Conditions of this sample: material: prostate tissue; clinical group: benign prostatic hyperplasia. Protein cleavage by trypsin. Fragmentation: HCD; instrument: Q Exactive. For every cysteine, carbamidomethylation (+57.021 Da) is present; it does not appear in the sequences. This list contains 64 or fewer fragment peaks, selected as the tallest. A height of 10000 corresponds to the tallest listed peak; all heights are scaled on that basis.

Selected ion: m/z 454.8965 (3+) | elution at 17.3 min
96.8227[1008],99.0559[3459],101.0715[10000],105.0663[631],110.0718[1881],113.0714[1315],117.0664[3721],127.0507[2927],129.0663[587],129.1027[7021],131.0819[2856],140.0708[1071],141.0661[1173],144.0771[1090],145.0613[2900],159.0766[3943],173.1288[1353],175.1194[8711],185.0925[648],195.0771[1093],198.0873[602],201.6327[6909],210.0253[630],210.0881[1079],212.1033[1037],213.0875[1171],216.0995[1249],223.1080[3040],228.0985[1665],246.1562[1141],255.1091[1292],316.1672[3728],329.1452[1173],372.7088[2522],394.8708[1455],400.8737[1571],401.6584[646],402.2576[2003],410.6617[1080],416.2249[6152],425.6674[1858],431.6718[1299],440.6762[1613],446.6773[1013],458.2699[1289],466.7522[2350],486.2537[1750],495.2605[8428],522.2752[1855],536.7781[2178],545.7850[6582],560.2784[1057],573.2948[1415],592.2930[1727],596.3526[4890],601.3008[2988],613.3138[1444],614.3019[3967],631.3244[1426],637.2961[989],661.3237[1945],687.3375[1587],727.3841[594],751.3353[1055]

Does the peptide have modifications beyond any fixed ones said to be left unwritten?
No modifications to list.

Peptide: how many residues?
Residue count: 14.

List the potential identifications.
1. GSQTGTSIGGDARR (confidence 99%)

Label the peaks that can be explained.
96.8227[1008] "?",99.0559[3459] "?",101.0715[10000] "imm Q",105.0663[631] "?",110.0718[1881] "?",113.0714[1315] "?",117.0664[3721] "a2",127.0507[2927] "b2-H2O",129.0663[587] "?",129.1027[7021] "?",131.0819[2856] "internal TG-CO",140.0708[1071] "?",141.0661[1173] "internal TG-H2O",144.0771[1090] "?",145.0613[2900] "b2",159.0766[3943] "internal TG",173.1288[1353] "?",175.1194[8711] "y1",185.0925[648] "?",195.0771[1093] "?",198.0873[602] "internal SQ-H2O",201.6327[6909] "y3²⁺",210.0253[630] "?",210.0881[1079] "?",212.1033[1037] "?",213.0875[1171] "?",216.0995[1249] "internal SQ",223.1080[3040] "?",228.0985[1665] "?",246.1562[1141] "?",255.1091[1292] "b3-H2O",316.1672[3728] "y6²⁺",329.1452[1173] "?",372.7088[2522] "y7²⁺",394.8708[1455] "?",400.8737[1571] "?",401.6584[646] "?",402.2576[2003] "y3",410.6617[1080] "?",416.2249[6152] "y8²⁺",425.6674[1858] "?",431.6718[1299] "?",440.6762[1613] "?",446.6773[1013] "?",458.2699[1289] "?",466.7522[2350] "y9²⁺",486.2537[1750] "y10-H2O²⁺",495.2605[8428] "y10²⁺",522.2752[1855] "?",536.7781[2178] "y11-H2O²⁺",545.7850[6582] "y11²⁺",560.2784[1057] "?",573.2948[1415] "?",592.2930[1727] "?",596.3526[4890] "?",601.3008[2988] "y12-NH3²⁺",613.3138[1444] "y6-H2O",614.3019[3967] "y6-NH3",631.3244[1426] "y6",637.2961[989] "?",661.3237[1945] "?",687.3375[1587] "?",727.3841[594] "y7-NH3",751.3353[1055] "?"

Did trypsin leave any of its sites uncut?
1, on the C-terminal side of R13.

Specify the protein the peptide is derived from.
Synemin (SYNM, O15061), residues 383 to 396.

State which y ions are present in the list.
y1, y3, y6, y7, y8, y9, y10 and y11.

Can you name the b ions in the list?
b2.